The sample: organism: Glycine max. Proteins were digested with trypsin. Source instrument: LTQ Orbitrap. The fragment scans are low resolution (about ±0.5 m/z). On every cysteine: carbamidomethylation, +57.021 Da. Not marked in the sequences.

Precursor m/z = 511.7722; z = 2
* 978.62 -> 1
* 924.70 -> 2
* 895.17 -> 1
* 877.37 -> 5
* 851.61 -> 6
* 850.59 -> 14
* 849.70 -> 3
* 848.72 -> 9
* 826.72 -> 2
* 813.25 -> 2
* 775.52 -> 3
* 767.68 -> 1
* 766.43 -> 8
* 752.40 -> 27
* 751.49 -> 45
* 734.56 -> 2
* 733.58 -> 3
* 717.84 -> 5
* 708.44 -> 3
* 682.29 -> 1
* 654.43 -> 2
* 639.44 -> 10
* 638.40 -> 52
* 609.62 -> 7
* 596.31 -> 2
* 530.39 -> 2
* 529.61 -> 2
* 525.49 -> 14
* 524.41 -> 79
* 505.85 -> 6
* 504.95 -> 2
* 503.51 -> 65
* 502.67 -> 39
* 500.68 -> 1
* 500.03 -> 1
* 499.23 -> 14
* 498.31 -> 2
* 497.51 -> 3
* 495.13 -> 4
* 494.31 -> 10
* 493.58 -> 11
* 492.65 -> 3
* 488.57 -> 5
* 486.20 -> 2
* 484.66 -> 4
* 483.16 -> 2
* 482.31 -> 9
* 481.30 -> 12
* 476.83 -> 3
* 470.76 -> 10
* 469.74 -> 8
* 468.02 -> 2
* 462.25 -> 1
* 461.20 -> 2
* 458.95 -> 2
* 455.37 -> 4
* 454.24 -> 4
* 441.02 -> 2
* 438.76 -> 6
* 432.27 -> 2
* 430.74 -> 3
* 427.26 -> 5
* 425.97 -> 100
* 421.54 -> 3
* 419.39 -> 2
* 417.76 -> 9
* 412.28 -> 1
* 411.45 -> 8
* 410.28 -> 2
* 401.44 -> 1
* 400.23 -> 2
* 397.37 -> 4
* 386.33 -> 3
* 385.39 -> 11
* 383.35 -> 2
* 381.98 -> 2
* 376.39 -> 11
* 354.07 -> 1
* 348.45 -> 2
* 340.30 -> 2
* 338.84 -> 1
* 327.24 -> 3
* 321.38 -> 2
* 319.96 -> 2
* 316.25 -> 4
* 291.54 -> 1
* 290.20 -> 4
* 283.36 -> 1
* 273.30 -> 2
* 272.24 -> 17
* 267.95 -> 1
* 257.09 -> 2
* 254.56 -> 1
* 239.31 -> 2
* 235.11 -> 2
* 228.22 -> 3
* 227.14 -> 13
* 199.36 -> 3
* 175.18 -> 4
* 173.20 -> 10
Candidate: TAVLNPHDR
Match confidence: almost certain, 99%
Modifications: none | Chemical formula: C43H71N15O14 | Precursor error: -0.6 ppm | Share of listed intensity explained: 58% | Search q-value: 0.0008 | Observed mass: 1021.530 Da | Peptide ends: one end was not made by the enzyme | Order taken from the database: T1-A2
Peak annotations: 173.20 -> b2, 175.18 -> y1, 272.24 -> b3, 290.20 -> y2, 376.39 -> y6++, 385.39 -> b4, 386.33 -> b4 M+1, 425.97 -> y7++, 427.26 -> y3, 481.30 -> b5-H2O, 502.67 -> precursor-H2O++, 524.41 -> y4, 525.49 -> y4 M+1, 638.40 -> y5, 639.44 -> y5 M+1, 733.58 -> b7, 734.56 -> b7 M+1, 751.49 -> y6, 752.40 -> y6 M+1, 850.59 -> y7, 851.61 -> y7 M+1